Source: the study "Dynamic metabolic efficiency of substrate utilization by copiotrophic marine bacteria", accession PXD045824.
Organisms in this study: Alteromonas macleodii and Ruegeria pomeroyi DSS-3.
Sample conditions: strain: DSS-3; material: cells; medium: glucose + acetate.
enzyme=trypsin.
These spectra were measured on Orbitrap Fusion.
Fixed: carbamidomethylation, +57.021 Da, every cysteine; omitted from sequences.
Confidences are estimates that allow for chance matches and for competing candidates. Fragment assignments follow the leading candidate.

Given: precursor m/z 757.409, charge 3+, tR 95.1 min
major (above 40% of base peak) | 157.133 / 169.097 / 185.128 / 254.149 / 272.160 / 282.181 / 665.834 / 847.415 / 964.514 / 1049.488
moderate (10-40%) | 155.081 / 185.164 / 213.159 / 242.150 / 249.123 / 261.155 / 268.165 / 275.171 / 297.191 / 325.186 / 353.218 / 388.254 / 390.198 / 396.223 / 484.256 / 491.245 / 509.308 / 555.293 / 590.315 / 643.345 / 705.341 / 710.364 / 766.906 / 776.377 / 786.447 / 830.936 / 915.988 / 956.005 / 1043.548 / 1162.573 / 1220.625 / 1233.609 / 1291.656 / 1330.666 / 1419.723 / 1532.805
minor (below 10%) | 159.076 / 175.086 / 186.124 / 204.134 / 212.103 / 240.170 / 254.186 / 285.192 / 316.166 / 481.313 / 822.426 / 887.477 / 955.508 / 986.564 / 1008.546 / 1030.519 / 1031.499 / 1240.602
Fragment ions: 155.081 int(PG), 157.133 a2, 159.076 int(AS), 169.097 int(AP), 185.128 b2, 186.124 y2-H2O, 204.134 y2, 242.150 int(LQ), 249.123 int(FT), 254.149 b3-H2O, 261.155 y3, 268.165 int(PGL), 272.160 b3, 325.186 b4-H2O, 390.198 y4, 396.223 int(PGLQ), 491.245 y5, 509.308 int(PGLQL), 710.364 y14²⁺, 766.906 y15²⁺, 822.426 y16-NH3²⁺, 830.936 y16²⁺, 887.477 y17²⁺, 915.988 y18²⁺, 955.508 y19-H2O²⁺, 956.005 y19-NH3²⁺, 964.514 y19²⁺, 1008.546 y9, 1043.548 y21²⁺, 1220.625 y11, 1291.656 y12, 1419.723 y14, 1532.805 y15
Proposed peptide: LASAPGLQLGAAPDRFTLTEGGK, near certain
Modified residues: none | Theoretical neutral mass: 2269.2066 Da | Intensity explained: 57% | Bond coverage: 15 of 22 | Protein match: PAN domain protein (SPO0133, Q5LWT4) | Protein positions: 1245-1267 | Taxon: Ruegeria pomeroyi | Observed mass: 2269.205 Da